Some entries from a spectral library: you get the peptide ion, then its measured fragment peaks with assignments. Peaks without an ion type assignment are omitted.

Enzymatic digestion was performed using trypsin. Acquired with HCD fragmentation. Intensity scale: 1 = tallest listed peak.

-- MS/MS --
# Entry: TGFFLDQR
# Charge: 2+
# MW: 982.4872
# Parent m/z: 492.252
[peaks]
158.092 (0.03) y1-NH3
159.076 (0.20) b2
175.119 (0.16) y1
177.102 (0.04) int GF-CO
205.097 (0.02) int GF
233.164 (0.04) int FL-CO
244.092 (0.03) int DQ
261.160 (0.03) int FL
286.151 (0.12) y2-NH3
288.135 (0.03) b3-H2O
303.177 (1.00) y2
306.145 (0.21) b3
418.206 (0.13) y3
531.288 (0.50) y4
678.357 (0.74) y5
825.427 (0.30) y6
882.447 (0.20) y7
Certainty: 99%

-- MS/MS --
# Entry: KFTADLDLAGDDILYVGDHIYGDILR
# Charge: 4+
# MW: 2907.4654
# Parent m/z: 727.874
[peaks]
173.055 (0.06) int GD
175.119 (0.12) y1
201.123 (0.13) int DL-CO
229.118 (0.11) int DL
244.092 (0.06) int AGD
249.160 (0.11) int LY-CO
277.154 (0.11) int LY
288.083 (0.20) int GDD
310.115 (0.09) int GDH
342.203 (0.07) int LDL
344.144 (0.09) int DLD
359.120 (0.14) int AGDD
401.165 (0.10) int GDDI
401.287 (0.26) y3
493.776 (0.11) y8++
563.283 (0.20) b5
573.338 (0.17) y5
579.798 (0.17) y10++
629.332 (0.32) y11++
676.367 (0.15) b6
702.355 (0.05) y12-NH3++
710.865 (0.51) y12++
736.398 (0.55) y6
767.406 (0.48) y13++
767.908 (0.50) y13++ isotope
773.380 (0.07) b7-H2O
791.393 (1.00) b7
823.952 (0.09) y14++
824.451 (0.10) y14++ isotope
849.486 (0.27) y7
876.484 (0.06) a8
904.477 (0.54) b8
967.487 (0.17) y17++
967.987 (0.27) y17++ isotope
975.516 (0.13) b9
986.543 (0.30) y8
1003.002 (0.06) y18++
1003.507 (0.09) y18++ isotope
1101.571 (0.10) y9
1158.591 (0.59) y10
1257.663 (0.29) y11
1262.593 (0.29) b12
1375.681 (0.05) b13
1420.723 (0.24) y12
1533.816 (0.09) y13
Certainty: 99%